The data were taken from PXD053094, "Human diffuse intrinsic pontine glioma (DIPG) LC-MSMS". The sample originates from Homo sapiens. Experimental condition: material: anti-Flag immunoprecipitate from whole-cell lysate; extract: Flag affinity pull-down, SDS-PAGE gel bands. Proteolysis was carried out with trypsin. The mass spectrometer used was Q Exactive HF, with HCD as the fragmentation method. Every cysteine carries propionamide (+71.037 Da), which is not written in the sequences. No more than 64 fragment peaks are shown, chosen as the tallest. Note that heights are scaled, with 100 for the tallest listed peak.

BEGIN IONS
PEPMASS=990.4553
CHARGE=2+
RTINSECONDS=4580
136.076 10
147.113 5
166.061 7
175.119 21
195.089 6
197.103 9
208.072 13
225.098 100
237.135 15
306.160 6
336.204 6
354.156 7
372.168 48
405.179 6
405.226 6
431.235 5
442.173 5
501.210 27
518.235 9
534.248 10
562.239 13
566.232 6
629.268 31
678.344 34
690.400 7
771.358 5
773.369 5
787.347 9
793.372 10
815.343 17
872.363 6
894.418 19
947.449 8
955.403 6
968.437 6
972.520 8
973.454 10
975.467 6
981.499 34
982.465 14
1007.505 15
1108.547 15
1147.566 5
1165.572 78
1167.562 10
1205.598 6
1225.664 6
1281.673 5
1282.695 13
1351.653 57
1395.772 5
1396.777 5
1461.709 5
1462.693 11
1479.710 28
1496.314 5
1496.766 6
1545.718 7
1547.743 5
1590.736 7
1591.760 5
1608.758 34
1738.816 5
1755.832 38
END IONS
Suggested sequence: SHFEQWGTLTDCVVMR
P(correct): 99%
Competing matches: none close
Molecular formula: C86H130N24O26S2 | Calculated monoisotopic mass: 1978.9030 Da | Error: -3.5 ppm | Share of listed intensity explained: 68% | Bonds covered: 13 of 15 | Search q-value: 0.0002 | Precursor neutral mass: 1978.896 Da
What each peak is: 175.12 [y1] | 197.10 [a2] | 225.10 [b2] | 306.16 [y2] | 354.16 [b3-H2O] | 372.17 [b3] | 405.18 [internal-FEQ] | 405.23 [y3] | 501.21 [b4] | 629.27 [b5] | 678.34 [y5] | 793.37 [y6] | 815.34 [b6] | 872.36 [b7] | 894.42 [y7] | 955.40 [b8-H2O] | 1007.51 [y8] | 1108.55 [y9] | 1147.57 [y10-H2O] | 1165.57 [y10] | 1351.65 [y11] | 1461.71 [y12-H2O] | 1462.69 [y12-NH3] | 1479.71 [y12] | 1590.74 [y13-H2O] | 1608.76 [y13] | 1755.83 [y14]